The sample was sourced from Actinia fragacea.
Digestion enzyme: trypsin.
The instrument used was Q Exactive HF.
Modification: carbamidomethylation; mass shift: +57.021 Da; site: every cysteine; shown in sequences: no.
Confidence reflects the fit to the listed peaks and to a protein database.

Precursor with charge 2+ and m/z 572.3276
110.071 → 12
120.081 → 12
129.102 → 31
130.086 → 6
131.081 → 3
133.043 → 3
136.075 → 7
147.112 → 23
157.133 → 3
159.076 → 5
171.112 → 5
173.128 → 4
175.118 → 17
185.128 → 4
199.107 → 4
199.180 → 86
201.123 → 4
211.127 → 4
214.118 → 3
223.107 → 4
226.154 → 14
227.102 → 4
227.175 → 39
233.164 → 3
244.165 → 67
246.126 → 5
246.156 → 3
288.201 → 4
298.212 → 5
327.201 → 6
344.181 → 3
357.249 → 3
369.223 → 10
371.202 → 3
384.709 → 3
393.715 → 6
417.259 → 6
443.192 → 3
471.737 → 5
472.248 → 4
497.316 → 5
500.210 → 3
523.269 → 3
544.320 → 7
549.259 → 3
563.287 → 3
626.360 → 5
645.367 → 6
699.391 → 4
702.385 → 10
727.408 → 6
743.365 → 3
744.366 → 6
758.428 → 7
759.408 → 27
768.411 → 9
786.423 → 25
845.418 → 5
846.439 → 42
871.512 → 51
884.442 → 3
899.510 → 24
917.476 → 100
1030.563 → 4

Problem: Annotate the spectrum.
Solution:
m/z 175.12: y1
m/z 288.20: y2
m/z 544.32: y5
m/z 645.37: y6
m/z 702.39: y7
m/z 759.41: y8
m/z 846.44: y9
m/z 917.48: y10
m/z 1030.56: y11
m/z 227.18: b2
m/z 298.21: b3
m/z 371.20: y8-H2O++
m/z 199.18: a2
m/z 131.08: int(AS-CO)
m/z 157.13: int(IA-CO)
m/z 159.08: int(AS)
m/z 185.13: int(IA)

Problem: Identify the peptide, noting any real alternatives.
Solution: LIASGGTANAIR (prob. 99%)

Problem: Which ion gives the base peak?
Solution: The signal at m/z 917.476 corresponds to y10, namely the last 10 residues (ASGGTANAIR), charge 1+.

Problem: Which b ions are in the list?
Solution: b2 and b3.

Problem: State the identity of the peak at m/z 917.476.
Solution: The signal at m/z 917.476 is annotated y10: the last 10 residues (ASGGTANAIR), charge 1+.

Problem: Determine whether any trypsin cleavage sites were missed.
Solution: Missed sites: 0.